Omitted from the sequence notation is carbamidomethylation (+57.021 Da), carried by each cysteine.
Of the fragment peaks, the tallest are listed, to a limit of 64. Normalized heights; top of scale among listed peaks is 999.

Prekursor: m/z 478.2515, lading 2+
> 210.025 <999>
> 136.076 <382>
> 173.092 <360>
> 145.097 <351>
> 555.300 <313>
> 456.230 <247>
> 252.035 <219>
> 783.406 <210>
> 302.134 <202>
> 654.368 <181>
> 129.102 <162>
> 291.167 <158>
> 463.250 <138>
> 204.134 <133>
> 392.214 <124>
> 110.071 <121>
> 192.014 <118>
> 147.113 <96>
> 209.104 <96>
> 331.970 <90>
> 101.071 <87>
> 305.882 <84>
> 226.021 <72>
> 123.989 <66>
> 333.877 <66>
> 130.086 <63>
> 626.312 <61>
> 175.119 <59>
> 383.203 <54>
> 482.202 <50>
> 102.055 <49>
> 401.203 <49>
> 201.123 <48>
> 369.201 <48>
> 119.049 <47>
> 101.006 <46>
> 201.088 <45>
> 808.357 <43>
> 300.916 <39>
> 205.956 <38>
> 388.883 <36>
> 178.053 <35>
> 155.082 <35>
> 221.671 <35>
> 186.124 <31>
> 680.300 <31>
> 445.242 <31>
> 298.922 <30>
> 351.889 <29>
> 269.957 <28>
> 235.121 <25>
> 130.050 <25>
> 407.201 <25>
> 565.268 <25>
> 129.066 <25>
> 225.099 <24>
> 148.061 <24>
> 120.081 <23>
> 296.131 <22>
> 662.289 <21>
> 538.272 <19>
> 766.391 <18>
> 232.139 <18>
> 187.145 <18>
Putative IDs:
- TAEVVSHGR, secure, 99%
Elemental formula: C39H66N14O14
Share of listed intensity explained: 38%
Bond coverage: 7 of 8
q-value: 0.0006
Peptide ends: one end was not made by the enzyme
Order taken from the database: T1-A2
Peak identities: 175.12 is y1; 232.14 is y2; 369.20 is y3; 456.23 is y4; 555.30 is y5; 654.37 is y6; 783.41 is y7; 392.21 is y7++; 173.09 is b2; 302.13 is b3; 401.20 is b4; 538.27 is y5-NH3; 766.39 is y7-NH3; 383.20 is y7-H2O++; 155.08 is b2-H2O; 145.10 is a2; 102.06 is immonium E; 110.07 is immonium H

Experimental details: Digestion protease: trypsin. Measured on Orbitrap Fusion. Fragments with a clear isotope pattern were recalculated as singly charged ions.